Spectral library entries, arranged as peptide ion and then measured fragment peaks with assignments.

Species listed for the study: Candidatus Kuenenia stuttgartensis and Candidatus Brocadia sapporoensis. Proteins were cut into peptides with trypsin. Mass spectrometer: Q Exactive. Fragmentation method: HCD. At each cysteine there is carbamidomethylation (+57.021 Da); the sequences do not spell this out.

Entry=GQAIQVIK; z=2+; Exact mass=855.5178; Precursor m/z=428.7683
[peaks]
70.066|28
72.082|24 "imm(V)"
74.061|6
75.056|50
84.045|17 "imm(Q-NH3)"
84.082|28 "imm(K-NH3)"
85.012|7
86.097|100 "imm(L/I)"
87.056|9
88.040|9
96.082|22
98.985|6
101.072|26 "imm(Q)"
109.077|5
110.072|33
120.081|13
126.038|6
129.066|23
129.103|31 "y_1-H2O"
130.087|15 "y_1-NH3"
133.061|29
134.994|7
136.076|21
141.066|9
147.113|25 "y_1"
152.035|11
157.134|11
158.093|9 "a_2"
169.061|33 "b_2-NH3"
175.120|24
182.130|9
183.114|9
185.129|7
186.088|37 "b_2"
200.140|14
204.099|6
212.104|6
221.129|7
225.099|16
228.135|9
235.084|9
236.067|11
242.151|13
253.094|42
255.146|13
257.123|9 "b_3"
260.198|14 "y_2"
272.172|7
313.188|32 "internal QAI"
341.220|8 "internal IQV"
359.030|13
359.267|9 "y_3"
371.194|7
399.055|11
412.257|13 "internal AIQV"
457.254|20
470.296|5 "y_4-NH3"
475.265|5
487.326|7 "y_4"
516.291|5
600.408|6 "y_5"
604.322|29
629.377|7
671.453|11 "y_6"
Confidence: almost certain, 99%

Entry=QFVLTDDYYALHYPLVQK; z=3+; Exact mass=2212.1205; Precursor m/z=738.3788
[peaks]
120.081|61 "imm(F)"
129.066|14
129.102|54 "y_1-H2O"
130.086|28 "y_1-NH3"
136.075|100 "imm(Y)"
142.122|7
147.112|36 "y_1"
175.119|11
183.149|13 "internal PL-CO"
185.164|24 "internal VL-CO"
186.091|18
187.144|16 "internal LT-CO"
189.086|9 "internal TD-CO"
203.117|17
211.144|21 "internal PL"
213.159|15 "internal VL"
215.139|14 "internal LT"
217.081|14 "internal TD"
219.148|8
228.134|12 "internal VQ"
230.128|41
231.112|74
239.149|13
240.133|18
246.155|19
248.139|76 "a_2"
251.102|11
257.160|43 "y_2-H2O"
258.123|50 "b_2-H2O"
258.144|60 "y_2-NH3"
259.107|9 "b_2-NH3"
272.171|8
273.134|10 "internal HY-CO"
275.170|41 "y_2"
276.133|27 "b_2"
301.129|25 "internal HY"
310.211|13 "internal PLV"
322.186|11 "internal ALH"
330.180|13
332.108|30 "internal TDD"
357.191|25 "b_3-H2O"
358.175|29 "b_3-NH3"
374.239|19 "y_3"
375.202|22 "b_3"
394.123|11 "internal DDY"
414.212|7 "internal LHY"
438.270|9 "internal PLVQ"
485.249|11 "internal YALH"
495.171|8 "internal TDDY"
511.266|9 "internal LHYP"
584.375|80 "y_5"
747.438|33 "y_6"
784.408|11
801.375|16 "b_7-H2O"
884.497|22 "y_7"
964.438|17 "b_8-H2O"
979.414|9
997.580|10 "y_8"
1041.429|9
1068.617|20 "y_9"
1127.502|7 "b_9-H2O"
1142.478|10
1198.538|10 "b_10-H2O"
1231.681|10 "y_10"
Confidence: almost certain, 99%

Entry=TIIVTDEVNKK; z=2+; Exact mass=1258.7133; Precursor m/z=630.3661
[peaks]
87.056|3 "imm(N)"
98.097|3
101.072|10
102.056|7 "imm(E)"
103.612|3
104.054|5
110.072|31
120.081|4
129.103|42 "y_1-H2O"
130.087|9 "y_1-NH3"
133.076|19
136.076|10
141.103|6
143.119|9
147.113|15 "y_1"
159.113|8
171.113|6
173.093|4
175.120|8
185.094|3
185.165|17 "internal IV-CO"
187.109|6
187.145|100 "a_2"
187.162|5
197.129|3 "b_2-H2O"
199.181|4 "internal II-CO"
201.107|5
201.124|5 "internal VT"
211.142|3
213.160|7 "internal IV"
215.121|5
215.140|62 "b_2"
217.081|4 "internal TD"
219.113|4
221.645|4
226.119|4
227.176|3 "internal II"
243.146|7 "internal NK"
249.088|3
253.688|3
258.146|5
259.093|5
328.224|11 "b_3"
346.125|4 "internal TDE"
372.179|5
372.227|4 "y_3-NH3"
389.251|9 "y_3"
445.194|8 "internal VTDE"
453.946|3
470.322|3
476.286|11
502.324|3
523.300|3 "y_9^2"
613.356|4
617.367|6 "y_5"
732.387|5 "y_6"
815.419|4 "y_7-H2O"
833.443|21 "y_7"
836.132|4
839.426|4
915.468|4 "y_8-NH3"
932.511|18 "y_8"
1045.585|12 "y_9"
1288.189|3
Confidence: almost certain, 99%

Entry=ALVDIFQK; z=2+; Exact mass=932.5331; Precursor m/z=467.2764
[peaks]
69.071|4
70.066|31
72.082|33 "imm(V)"
72.337|2
72.341|2
74.061|7
84.045|9 "imm(Q-NH3)"
84.082|23 "imm(K-NH3)"
85.012|6
86.097|100 "imm(L/I)"
87.056|3
88.040|3 "imm(D)"
101.072|4 "imm(Q)"
102.056|7
103.022|3
104.054|3
110.072|13
111.045|4
112.088|2
115.087|2
118.999|4
120.081|27 "imm(F)"
129.103|20 "y_1-H2O"
130.066|5
130.087|7 "y_1-NH3"
133.044|2
134.994|3
136.076|11
143.118|4
147.114|8 "y_1"
149.009|5
157.134|21 "a_2"
158.093|3
159.077|2
159.093|4
169.044|3
170.061|3
171.077|2
173.129|2
175.120|11
185.129|11 "b_2"
185.165|5
187.145|7
192.999|3
199.182|4
201.124|5 "internal DI-CO"
210.026|3
229.119|3 "internal DI"
233.166|3
239.115|3
240.135|3
257.162|4 "y_2-H2O"
258.146|3 "y_2-NH3"
274.188|14
275.172|2 "y_2"
276.135|2 "internal FQ"
288.074|3
294.997|2
305.100|4
328.188|3 "internal LVD"
359.202|3
422.243|3 "y_3"
536.284|3
650.357|4 "y_5"
Confidence: almost certain, 99%

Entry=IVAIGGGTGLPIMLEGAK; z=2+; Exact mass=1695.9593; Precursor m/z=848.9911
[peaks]
120.082|55
129.066|9
129.103|70 "y_1-H2O"
130.066|14
130.087|15 "y_1-NH3"
136.076|57
141.102|9
143.119|20
147.114|26 "y_1"
155.082|10
156.077|21
157.134|35
159.092|24
169.097|10
169.134|10
171.113|19
175.120|36
183.150|24
185.093|9
185.129|12
185.166|64 "a_2"
187.145|59
197.129|13
199.109|10
199.181|9
201.124|14 "y_2-NH3"
211.144|14
213.087|10
213.161|100 "b_2"
215.139|26
216.099|9 "internal GGT"
217.135|19
227.104|10
229.119|11
242.151|11 "internal AIG"
244.167|13
245.130|9
272.173|22
275.172|9 "y_3"
284.198|80 "b_3"
302.152|10
342.186|10 "internal PIM"
347.211|11
355.162|35
404.217|9 "y_4"
425.217|14
474.237|11
502.231|15
517.305|11 "y_5"
648.342|18 "y_6"
722.403|10
784.410|10
823.423|12
858.480|58 "y_8"
938.453|10
984.594|16
992.476|18
1028.583|9 "y_10"
1055.640|16
1075.508|12
1151.585|23
1240.699|9
1243.662|11
1300.699|34 "y_14"
Confidence: almost certain, 99%

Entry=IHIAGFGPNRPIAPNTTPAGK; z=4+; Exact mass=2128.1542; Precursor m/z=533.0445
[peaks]
120.081|26 "imm(F)"
129.102|33 "y_1-H2O"
130.086|13 "y_1-NH3"
136.075|8
141.102|8 "internal AP-CO"
147.112|13 "y_1"
157.097|3
157.133|4 "internal IA-CO"
161.074|6
166.061|34
167.081|5
169.097|11 "internal AP"
169.133|4
173.092|3
175.119|5
178.133|7
185.128|4 "internal IA"
186.123|11 "y_2-H2O"
186.615|4 "y_4^2"
204.134|31 "y_2"
212.102|14 "internal PN"
223.155|27 "a_2"
225.042|5
226.118|8 "internal PAG"
234.123|28
239.094|6
244.129|4
251.150|100 "b_2"
252.134|3
260.142|4
275.171|18 "y_3"
285.155|6
295.139|7
299.061|3
315.133|5
350.181|7
354.213|6 "y_4-H2O"
364.233|31 "b_3"
368.203|4 "internal PNR"
372.223|74 "y_4"
435.271|6 "b_4"
455.260|4 "y_5-H2O"
473.271|8 "y_5"
492.292|9 "b_5"
574.318|12 "y_6"
607.343|7
639.361|5 "b_6"
649.377|3 "internal PNRPIA"
670.350|3 "y_7-H2O"
671.334|5 "y_7-NH3"
688.361|8 "y_7"
696.382|4 "b_7"
706.398|6
785.414|4 "y_8"
813.435|3
882.492|8
910.487|13
953.528|8
981.523|14
995.576|6
1023.572|4
1066.613|8
1094.608|13
1192.619|3
Confidence: almost certain, 99%